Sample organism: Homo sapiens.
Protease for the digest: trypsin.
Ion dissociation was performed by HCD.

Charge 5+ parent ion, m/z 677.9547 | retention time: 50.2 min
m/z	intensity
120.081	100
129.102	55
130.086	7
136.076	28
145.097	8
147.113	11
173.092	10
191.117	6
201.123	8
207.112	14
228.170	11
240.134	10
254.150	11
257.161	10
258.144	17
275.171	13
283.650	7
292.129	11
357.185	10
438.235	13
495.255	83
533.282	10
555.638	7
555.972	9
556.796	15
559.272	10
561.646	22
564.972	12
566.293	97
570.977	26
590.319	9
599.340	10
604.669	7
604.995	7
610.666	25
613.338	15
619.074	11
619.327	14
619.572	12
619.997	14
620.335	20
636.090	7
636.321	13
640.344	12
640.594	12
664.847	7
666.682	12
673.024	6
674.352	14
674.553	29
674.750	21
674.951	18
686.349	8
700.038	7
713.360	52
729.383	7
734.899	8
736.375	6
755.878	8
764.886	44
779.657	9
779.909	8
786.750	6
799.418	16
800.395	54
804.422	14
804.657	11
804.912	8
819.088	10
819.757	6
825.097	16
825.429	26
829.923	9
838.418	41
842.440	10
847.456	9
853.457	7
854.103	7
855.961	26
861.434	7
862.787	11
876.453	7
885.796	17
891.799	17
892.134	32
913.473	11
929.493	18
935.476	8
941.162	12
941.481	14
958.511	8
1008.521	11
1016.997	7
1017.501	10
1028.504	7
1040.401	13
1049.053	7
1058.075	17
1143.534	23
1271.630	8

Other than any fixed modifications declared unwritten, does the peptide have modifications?
No.

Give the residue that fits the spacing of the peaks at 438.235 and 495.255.
The gap amounts to 57.020; the matching residue is glycine (G) at residue mass 57.021.

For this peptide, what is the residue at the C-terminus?
Lysine, written K.

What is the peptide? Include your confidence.
ATVKKEFGGGHIKDELFGTVKDDLSFAGYQK (high, 99%)

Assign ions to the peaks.
m/z 147.113: y1 +K
m/z 275.171: y2 +Q
m/z 438.235: y3 +Y
m/z 495.255: y4 +G
m/z 566.293: y5 +A
m/z 283.650: y5^2
m/z 713.360: y6 +F
m/z 357.185: y6^2
m/z 800.395: y7 +S
m/z 913.473: y8 +L
m/z 1028.504: y9 +D
m/z 1143.534: y10 +D
m/z 1271.630: y11 +K
m/z 636.321: y11^2
m/z 736.375: y13^2 +TV
m/z 764.886: y14^2 +G
m/z 838.418: y15^2 +F
m/z 1016.997: y18^2 +DEL
m/z 861.434: y24^3
m/z 173.092: b2 +AT
m/z 556.796: b11^2
m/z 613.338: b12^2 +I
m/z 734.899: b14^2 +KD
m/z 799.418: b15^2 +E
m/z 533.282: b15^3
m/z 855.961: b16^2 +L
m/z 570.977: b16^3
m/z 929.493: b17^2 +F
m/z 619.997: b17^3
m/z 1008.521: b19^2 +GT
m/z 1058.075: b20^2 +V
m/z 786.750: b22^3 +KD
m/z 825.097: b23^3 +D
m/z 862.787: b24^3 +L
m/z 891.799: b25^3 +S
m/z 129.102: y1-H2O
m/z 130.086: y1-NH3
m/z 257.161: y2-H2O
m/z 258.144: y2-NH3
m/z 755.878: y14-H2O^2
m/z 254.150: b3-H2O
m/z 847.456: b16-NH3^2
m/z 1049.053: b20-H2O^2
m/z 145.097: a2
m/z 674.352: precursor-H2O^5
m/z 674.553: precursor-NH3^5
m/z 201.123: int. TV
m/z 228.170: int. VK
m/z 292.129: int. YQ
m/z 120.081: F immonium
m/z 136.076: Y immonium
m/z 620.335: b17^3+i
m/z 674.750: precursor-NH3^5+i
m/z 674.951: precursor-NH3^5+2i
m/z 825.429: b23^3+i
m/z 892.134: b25^3+i
m/z 1017.501: y18^2+i

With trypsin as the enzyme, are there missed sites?
Total missed: 4 (after K4, K5, K13 and K21).